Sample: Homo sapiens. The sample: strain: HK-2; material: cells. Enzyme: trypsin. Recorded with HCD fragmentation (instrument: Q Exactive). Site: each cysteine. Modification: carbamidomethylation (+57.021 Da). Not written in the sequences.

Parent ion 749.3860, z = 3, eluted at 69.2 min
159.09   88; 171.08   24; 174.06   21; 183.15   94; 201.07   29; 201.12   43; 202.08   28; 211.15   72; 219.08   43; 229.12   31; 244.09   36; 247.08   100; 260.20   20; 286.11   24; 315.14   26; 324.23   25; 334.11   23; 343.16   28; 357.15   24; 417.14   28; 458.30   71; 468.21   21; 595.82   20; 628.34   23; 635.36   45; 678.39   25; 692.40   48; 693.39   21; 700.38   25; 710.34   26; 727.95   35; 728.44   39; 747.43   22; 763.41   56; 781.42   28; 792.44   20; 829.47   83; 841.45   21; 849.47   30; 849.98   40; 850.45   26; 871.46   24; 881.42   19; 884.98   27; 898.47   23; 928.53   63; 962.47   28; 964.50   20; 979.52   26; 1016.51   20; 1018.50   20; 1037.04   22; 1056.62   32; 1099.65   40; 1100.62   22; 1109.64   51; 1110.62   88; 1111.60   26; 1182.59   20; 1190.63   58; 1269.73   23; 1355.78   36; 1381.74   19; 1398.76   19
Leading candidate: none found
Measured neutral mass: 2245.136 Da